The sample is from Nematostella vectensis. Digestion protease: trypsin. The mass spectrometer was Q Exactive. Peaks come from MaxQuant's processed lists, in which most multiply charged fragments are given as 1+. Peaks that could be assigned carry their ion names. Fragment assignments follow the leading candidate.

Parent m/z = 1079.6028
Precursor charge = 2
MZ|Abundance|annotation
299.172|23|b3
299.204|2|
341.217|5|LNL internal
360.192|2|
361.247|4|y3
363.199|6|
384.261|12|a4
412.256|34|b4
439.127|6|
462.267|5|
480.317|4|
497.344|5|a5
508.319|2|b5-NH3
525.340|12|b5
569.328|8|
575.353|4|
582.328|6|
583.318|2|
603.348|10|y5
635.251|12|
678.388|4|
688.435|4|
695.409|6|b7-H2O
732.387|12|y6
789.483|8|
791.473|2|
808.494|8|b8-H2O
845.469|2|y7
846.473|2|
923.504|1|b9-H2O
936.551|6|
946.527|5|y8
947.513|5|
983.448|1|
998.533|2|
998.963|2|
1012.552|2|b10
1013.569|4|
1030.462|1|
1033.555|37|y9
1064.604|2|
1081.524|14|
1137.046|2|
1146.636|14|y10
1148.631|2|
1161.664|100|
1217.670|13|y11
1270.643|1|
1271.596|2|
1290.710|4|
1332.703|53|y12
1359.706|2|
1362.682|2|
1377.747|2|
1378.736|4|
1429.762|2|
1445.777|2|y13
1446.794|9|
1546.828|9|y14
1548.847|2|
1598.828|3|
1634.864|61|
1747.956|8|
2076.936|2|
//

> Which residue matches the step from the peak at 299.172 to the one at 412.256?
Delta = 113.084; match: leucine or isoleucine (L/I) (residue mass 113.084).

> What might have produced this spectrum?
ALNLISTIDALSTLENQTLK
Conf.: secure

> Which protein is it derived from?
Myotubularin phosphatase domain-containing protein (NEMVEDRAFT_v1g173464, A7SR96), residues 89 to 108.

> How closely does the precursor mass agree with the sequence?
The mass error is +0.8 ppm, as the calculated m/z is 1079.6019.